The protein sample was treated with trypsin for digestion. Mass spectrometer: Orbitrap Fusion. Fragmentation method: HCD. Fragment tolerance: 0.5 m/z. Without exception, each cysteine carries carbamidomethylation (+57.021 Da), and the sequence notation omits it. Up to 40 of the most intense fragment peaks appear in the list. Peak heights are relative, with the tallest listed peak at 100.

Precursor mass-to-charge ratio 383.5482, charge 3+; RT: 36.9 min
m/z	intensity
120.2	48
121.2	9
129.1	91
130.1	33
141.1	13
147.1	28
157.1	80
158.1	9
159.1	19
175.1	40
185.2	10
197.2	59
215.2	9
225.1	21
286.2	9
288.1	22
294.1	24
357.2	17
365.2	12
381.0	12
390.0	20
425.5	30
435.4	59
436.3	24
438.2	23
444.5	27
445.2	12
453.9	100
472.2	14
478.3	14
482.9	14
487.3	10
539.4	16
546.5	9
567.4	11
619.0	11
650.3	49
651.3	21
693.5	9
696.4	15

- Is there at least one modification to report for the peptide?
  None to report.

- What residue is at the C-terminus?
  Lysine [K].

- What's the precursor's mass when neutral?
  1147.623 Da = 3 × (m/z − 1.00728).

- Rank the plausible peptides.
  ALDAKGDLAFK
Confidence: 0.99

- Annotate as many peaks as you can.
  F immonium 120.2 | y1-H2O 129.1 | y1 147.1 | a2 157.1 | b2 185.2 | y2 294.1 | y3 365.2 | y7^2 390.0 | y8^2 425.5 | y4 478.3 | y9^2 482.9 | y10^2 539.4 | y6 650.3 | y6 isotope 651.3

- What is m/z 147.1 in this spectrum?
  m/z 147.1 is assigned as y1, that is, the last residue (K), charge 1+.